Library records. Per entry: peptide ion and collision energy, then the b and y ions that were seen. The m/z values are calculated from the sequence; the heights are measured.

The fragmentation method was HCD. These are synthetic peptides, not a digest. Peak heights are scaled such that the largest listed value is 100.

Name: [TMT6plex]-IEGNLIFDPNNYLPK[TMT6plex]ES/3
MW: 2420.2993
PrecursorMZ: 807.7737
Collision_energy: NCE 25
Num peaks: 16
345.205 14 y4^2
401.747 5 y5^2
592.350 2 y3
643.361 8 b4
645.848 34 y9^2
689.403 100 y4
703.362 5 y10^2
756.445 26 b5
802.487 36 y5
869.529 28 b6
965.551 8 y6
1016.598 18 b7
1079.593 3 y7
1131.625 39 b8
1193.636 2 y8
1290.689 3 y9

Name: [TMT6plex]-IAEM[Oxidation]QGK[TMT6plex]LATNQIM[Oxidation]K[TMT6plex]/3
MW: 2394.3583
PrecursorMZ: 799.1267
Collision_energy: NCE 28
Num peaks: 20
343.254 100 b1
376.276 80 y1
414.291 20 b2
523.311 40 y2
543.334 40 b3
616.857 60 b7^2
636.395 20 y3
673.399 80 b8^2
708.918 80 b9^2
759.442 100 b10^2
764.454 40 y4
789.476 40 y10^2
816.463 40 b11^2
853.505 40 y11^2
878.497 40 y5
880.492 60 b12^2
937.034 40 b13^2
979.544 40 y6
1027.063 40 y14^2
1050.582 20 y7

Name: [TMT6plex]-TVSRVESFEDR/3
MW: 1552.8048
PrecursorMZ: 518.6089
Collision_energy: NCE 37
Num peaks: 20
175.119 100 y1
290.146 43 y2
331.218 10 b1
337.213 22 b4^2
386.748 2 b5^2
419.188 10 y3
430.286 19 b2
451.269 18 b6^2
494.785 14 b7^2
517.318 10 b3
562.770 3 y9^2
566.257 12 y4
568.319 17 b8^2
612.304 7 y10^2
632.840 43 b9^2
653.289 40 y5
690.354 86 b10^2
782.332 23 y6
881.400 17 y7
1223.601 7 y10

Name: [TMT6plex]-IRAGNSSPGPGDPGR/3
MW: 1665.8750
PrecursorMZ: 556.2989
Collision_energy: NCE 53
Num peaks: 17
175.119 47 y1
232.140 4 y2
250.181 3 b2^2
299.651 2 y6^2
314.211 1 b4^2
329.193 100 y3
343.254 8 b1
371.232 2 b5^2
414.748 3 b6^2
458.264 3 b7^2
499.355 2 b2
501.242 1 y5
535.301 3 b9^2
627.414 1 b4
655.316 2 y7
741.457 2 b5
828.489 1 b6

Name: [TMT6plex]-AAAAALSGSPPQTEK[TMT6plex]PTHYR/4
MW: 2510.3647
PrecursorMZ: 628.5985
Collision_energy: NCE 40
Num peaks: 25
175.119 53 y1
301.207 12 b1
338.182 3 y2
372.244 12 b2
443.282 32 b3
495.939 9 y10^3
514.319 82 b4
515.803 6 y6^2
528.289 9 y11^3
585.356 100 b5
630.849 12 y8^2
673.342 15 y5
694.878 9 y9^2
698.440 15 b6
743.404 50 y10^2
785.472 6 b7
791.931 32 y11^2
835.447 3 y12^2
842.493 3 b8
863.957 12 y13^2
907.473 9 y14^2
929.525 6 b9
1260.690 3 y8
1388.748 3 y9
1485.801 6 y10

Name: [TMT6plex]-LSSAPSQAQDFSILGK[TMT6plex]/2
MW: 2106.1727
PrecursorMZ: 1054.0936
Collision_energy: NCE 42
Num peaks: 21
343.254 77 b1
376.276 43 y1
430.286 71 b2
433.297 85 y2
517.318 100 b3
546.381 53 y3
588.355 75 b4
659.465 11 y4
685.408 3 b5
746.497 13 y5
772.440 8 b6
893.566 13 y6
900.499 13 b7
971.536 6 b8
1008.593 5 y7
1099.594 2 b9
1136.651 2 y8
1207.688 2 y9
1214.621 7 b10
1361.690 1 b11
1448.722 2 b12